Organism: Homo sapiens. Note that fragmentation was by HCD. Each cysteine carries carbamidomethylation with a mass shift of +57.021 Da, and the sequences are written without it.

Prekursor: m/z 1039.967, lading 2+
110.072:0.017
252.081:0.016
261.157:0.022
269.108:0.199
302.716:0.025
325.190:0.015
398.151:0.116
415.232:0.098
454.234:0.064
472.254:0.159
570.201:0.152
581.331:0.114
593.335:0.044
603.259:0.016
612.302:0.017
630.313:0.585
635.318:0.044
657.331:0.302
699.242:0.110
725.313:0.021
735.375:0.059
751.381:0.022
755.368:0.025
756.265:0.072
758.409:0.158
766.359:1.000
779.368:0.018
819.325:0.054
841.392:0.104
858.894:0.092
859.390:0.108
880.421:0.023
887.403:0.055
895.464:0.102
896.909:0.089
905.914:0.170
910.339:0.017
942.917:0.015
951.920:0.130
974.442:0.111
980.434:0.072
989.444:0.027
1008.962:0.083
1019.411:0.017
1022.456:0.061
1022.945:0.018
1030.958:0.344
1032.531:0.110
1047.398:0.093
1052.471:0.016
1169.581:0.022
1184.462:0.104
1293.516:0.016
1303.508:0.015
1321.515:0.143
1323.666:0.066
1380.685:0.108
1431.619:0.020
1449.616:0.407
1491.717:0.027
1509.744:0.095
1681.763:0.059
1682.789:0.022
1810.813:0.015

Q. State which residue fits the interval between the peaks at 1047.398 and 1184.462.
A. The gap is 137.064, which matches histidine (H), residue mass 137.059.

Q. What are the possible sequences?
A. MHEGDEGPGHHHKPGLGEGT (secure)

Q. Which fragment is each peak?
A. 110.072 imm. H | 269.108 b2 | 325.190 PGLG internal | 398.151 b3 | 454.234 PGLGE internal | 570.201 b5 | 612.302 y7-H2O | 630.313 y7 | 699.242 b6 | 725.313 b13++ | 755.368 y15++ | 756.265 b7 | 758.409 y8 | 841.392 y17++ | 858.894 b16++ | 859.390 b16++ iso1 | 887.403 b17++ | 895.464 y9 | 896.909 y18-H2O++ | 905.914 y18++ | 910.339 b9 | 942.917 b18-H2O++ | 951.920 b18++ | 974.442 y19++ | 980.434 b19++ | 1019.411 a10 | 1030.958 precursor-H2O++ | 1032.531 y10 | 1047.398 b10 | 1169.581 y11 | 1184.462 b11 | 1303.508 b12-H2O | 1321.515 b12 | 1323.666 y13 | 1380.685 y14 | 1431.619 b13-H2O | 1449.616 b13 | 1491.717 y15-H2O | 1509.744 y15 | 1681.763 y17 | 1810.813 y18

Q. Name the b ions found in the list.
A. b2, b3, b5, b6, b7, b9, b10, b11, b12, b13, b16, b17, b18 and b19.